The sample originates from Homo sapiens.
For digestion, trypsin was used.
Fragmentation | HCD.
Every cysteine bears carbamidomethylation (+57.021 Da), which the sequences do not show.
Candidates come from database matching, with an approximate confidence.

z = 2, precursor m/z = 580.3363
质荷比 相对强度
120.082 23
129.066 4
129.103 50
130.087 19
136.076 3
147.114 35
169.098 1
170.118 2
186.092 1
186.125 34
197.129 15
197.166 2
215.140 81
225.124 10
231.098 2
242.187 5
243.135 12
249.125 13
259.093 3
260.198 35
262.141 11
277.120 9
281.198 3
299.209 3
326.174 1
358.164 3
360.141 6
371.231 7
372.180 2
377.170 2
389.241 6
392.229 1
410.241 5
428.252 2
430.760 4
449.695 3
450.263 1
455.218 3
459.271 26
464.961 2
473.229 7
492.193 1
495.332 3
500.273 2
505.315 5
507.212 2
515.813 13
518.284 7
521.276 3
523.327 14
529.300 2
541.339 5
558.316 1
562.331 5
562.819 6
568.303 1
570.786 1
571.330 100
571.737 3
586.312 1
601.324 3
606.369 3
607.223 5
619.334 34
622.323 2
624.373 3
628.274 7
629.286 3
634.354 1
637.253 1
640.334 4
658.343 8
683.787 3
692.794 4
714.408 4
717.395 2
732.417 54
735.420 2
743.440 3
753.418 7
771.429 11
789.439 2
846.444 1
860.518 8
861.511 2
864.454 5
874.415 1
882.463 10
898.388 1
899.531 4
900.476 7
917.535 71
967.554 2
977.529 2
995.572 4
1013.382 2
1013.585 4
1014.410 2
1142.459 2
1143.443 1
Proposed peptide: EIGKLTEELK
Match confidence: 99%
Could also be: none found
Chemical formula: C51H90N12O18
Matched intensity: 77%
Bonds covered: 9 of 9
From protein: Basic leucine zipper transcriptional factor ATF-like 3 (BATF3, Q9NR55)
Residues: 80-89
Order not shown by the fragments: none
Ion assignments: 571.330 precursor-H2O^2+, 215.140 a2, 917.535 y8, 732.417 y6, 129.103 y1-H2O, 260.198 y2, 147.114 y1, 186.125 internal-GK, 619.334 y5, 459.271 y8^2+, 130.087 y1-NH3, 523.327 b5-H2O, 515.813 y9^2+, 243.135 b2, 771.429 b7, 225.124 b2-H2O, 882.463 b8-H2O, 860.518 y7, 900.476 b8, 518.284 y4, 753.418 b7-H2O, 473.229 internal-LTEE, 371.231 y3-H2O, 389.241 y3, 360.141 internal-TEE, 242.187 y2-H2O, 410.241 b4-H2O, 541.339 b5, 430.760 y7^2+, 714.408 y6-H2O, 899.531 y8-H2O, 1013.585 y9-NH3, 299.209 internal-IGK, 601.324 y5-H2O, 624.373 b6-H2O, 259.093 internal-EE, 500.273 y4-H2O, 372.180 internal-EEL, 428.252 b4, 231.098 internal-TE, 450.263 y8-H2O^2+